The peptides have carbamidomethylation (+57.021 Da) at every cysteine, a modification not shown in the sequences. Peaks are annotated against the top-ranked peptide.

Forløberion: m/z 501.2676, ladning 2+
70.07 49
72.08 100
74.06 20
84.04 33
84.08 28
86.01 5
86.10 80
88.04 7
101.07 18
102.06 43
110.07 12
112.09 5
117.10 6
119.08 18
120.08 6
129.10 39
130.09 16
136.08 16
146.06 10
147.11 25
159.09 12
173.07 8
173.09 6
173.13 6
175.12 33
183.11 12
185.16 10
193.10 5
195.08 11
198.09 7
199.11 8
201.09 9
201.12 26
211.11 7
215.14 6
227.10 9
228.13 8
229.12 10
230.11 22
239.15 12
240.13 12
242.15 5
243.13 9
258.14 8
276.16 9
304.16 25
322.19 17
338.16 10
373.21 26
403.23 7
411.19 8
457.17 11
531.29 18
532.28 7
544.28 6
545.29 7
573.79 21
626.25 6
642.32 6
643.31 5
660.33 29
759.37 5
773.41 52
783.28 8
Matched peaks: 175.12 y1; 304.16 y2; 403.23 y3; 531.29 y4; 660.33 y5; 773.41 y6; 229.12 b2; 642.32 y5-H2O; 643.31 y5-NH3; 211.11 b2-H2O; 102.06 a1; 201.12 a2; 215.14 LE-CO internal; 228.13 QV internal; 243.13 LE internal; 72.08 imm(V); 84.04 imm(E-H2O); 86.10 imm(L/I); 101.07 imm(Q); 112.09 imm(R-NH3)
Peptide: EVLEQVER - 99%
Modifications: none
Monoisotopic mass: 1000.5189 Da
Mass error: +1.7 ppm
Explained intensity: 48%
Bond coverage: 6 of 7
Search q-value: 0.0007
Order not shown by the fragments: E1-V2

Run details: Origin (species): Mus musculus. Proteins were subjected to digestion with trypsin. Instrument: Q Exactive Plus (fragmentation by HCD).